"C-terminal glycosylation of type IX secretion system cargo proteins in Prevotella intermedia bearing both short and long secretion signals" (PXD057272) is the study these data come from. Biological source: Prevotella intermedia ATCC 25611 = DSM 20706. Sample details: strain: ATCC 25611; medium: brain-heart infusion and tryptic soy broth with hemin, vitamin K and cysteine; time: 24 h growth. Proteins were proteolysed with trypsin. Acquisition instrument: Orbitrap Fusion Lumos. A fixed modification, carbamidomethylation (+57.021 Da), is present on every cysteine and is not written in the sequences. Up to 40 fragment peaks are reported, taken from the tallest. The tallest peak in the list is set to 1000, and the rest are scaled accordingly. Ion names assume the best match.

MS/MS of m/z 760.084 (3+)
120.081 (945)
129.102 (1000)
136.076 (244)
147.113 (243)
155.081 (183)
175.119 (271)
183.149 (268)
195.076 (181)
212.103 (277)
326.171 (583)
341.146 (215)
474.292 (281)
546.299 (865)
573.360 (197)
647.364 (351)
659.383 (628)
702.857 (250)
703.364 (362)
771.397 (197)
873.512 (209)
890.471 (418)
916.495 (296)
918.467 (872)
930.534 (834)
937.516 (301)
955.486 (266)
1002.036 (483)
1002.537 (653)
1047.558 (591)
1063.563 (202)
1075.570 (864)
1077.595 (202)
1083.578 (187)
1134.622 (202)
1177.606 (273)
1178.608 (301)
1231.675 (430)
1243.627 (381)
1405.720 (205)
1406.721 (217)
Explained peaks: 120.081 imm F | 155.081 PG internal | 175.119 y1 | 546.299 y5 | 659.383 y6 | 703.364 b12 2+ | 873.512 y8 | 930.534 y9 | 937.516 y17 2+ | 1002.036 y18 2+ | 1002.537 y18 2+ 13C | 1047.558 b8 | 1075.570 y19 2+ | 1077.595 y10 | 1134.622 y11 | 1231.675 y12 | 1405.720 b12 | 1406.721 b12 13C
Peptide: KFEFRPLEPGFGITIGNSLR, 99%
Share of listed intensity explained: 53%
Bonds covered: 11 of 19
Organism: Prevotella intermedia
Peptide ends: one end was not made by the enzyme